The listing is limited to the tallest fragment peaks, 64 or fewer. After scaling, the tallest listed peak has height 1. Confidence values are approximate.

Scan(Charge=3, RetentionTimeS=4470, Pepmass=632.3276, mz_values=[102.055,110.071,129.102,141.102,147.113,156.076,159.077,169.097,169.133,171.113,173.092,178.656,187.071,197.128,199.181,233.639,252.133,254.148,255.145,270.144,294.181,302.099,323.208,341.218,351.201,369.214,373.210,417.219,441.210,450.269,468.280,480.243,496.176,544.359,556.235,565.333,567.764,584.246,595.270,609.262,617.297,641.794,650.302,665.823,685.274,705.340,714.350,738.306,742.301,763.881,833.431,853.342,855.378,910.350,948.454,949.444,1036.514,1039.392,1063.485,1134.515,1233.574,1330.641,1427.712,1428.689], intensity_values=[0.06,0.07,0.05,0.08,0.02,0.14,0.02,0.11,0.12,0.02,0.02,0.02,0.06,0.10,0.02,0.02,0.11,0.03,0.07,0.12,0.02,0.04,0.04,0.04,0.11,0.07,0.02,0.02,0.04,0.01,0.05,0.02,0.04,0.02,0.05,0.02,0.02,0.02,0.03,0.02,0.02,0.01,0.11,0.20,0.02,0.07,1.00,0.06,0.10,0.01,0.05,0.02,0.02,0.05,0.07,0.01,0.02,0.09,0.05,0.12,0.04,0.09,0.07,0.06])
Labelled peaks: y3 +HRR at 468.28; y4 +P at 565.33; b11 at 1063.49; b12 +A at 1134.52; b12^2 at 567.76; b13 +V at 1233.57; b13^2 at 617.30; b14 +P at 1330.64; b14^2 at 665.82; b15 +P at 1427.71; b15^2 at 714.35; y3-H2O at 450.27; b15-H2O^2 at 705.34; SA internal at 159.08; VP-CO internal at 169.13; AV internal at 171.11; VP internal at 197.13; VGP internal at 254.15; VPP internal at 294.18; H immonium at 110.07
Candidates:
1) ARM[Oxidation]SVGPSSSSAVPPHRR (fairly high)
Theoretical neutral mass: 1893.9592 Da | Cleavages seen: 5 of 17 | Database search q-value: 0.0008 | Neutral mass: 1893.961 Da

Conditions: Protease for the digest: trypsin. Tandem mass spectra were obtained on Q Exactive.